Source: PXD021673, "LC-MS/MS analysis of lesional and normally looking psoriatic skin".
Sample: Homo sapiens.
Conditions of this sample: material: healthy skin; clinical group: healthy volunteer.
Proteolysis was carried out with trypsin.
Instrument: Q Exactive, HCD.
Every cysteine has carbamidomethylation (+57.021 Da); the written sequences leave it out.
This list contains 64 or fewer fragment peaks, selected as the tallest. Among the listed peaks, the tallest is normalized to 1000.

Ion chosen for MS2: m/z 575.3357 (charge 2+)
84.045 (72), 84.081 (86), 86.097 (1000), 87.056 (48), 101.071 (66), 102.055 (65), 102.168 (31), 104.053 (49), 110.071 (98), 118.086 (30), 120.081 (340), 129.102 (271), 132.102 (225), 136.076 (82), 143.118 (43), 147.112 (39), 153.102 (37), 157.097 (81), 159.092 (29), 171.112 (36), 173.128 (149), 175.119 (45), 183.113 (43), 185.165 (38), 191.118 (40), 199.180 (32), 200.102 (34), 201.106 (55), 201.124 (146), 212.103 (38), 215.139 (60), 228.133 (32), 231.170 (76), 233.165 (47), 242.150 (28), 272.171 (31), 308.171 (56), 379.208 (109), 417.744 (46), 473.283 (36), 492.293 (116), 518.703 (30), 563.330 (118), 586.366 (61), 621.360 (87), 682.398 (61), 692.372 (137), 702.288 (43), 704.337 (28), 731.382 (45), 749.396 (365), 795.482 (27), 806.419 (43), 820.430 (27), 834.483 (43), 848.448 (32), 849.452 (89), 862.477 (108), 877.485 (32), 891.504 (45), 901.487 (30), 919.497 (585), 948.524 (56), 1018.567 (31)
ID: VAHALAEGLGVI, probability 0.99
Modifications: none
Calculated mass: 1148.6554 Da
Mass error: +1.3 ppm
Matched intensity: 63%
Source protein: Triosephosphate isomerase (TPI1, P60174)
Location: 114-125
Organism: Homo sapiens
Termini: one end was not made by the enzyme
Order not shown by the fragments: V1-A2
Annotated peaks: immonium E-H2O = 84.045; immonium L/I = 86.097; immonium E = 102.055; immonium H = 110.071; internal-GV-CO = 129.102; y(1)+ = 132.102; a(2)+ = 143.118; b(2)-H2O+ = 153.102; internal-GV = 157.097; b(2)+ = 171.112; internal-GLG = 228.133; y(2)+ = 231.170; b(3)+ = 308.171; b(4)+ = 379.208; b(5)+ = 492.293; b(6)+ = 563.330; b(7)+ = 692.372; b(8)-H2O+ = 731.382; b(8)+ = 749.396; a(9)+ = 834.483; b(9)+ = 862.477; a(10)+ = 891.504; b(10)-H2O+ = 901.487; b(10)+ = 919.497; b(11)+ = 1018.567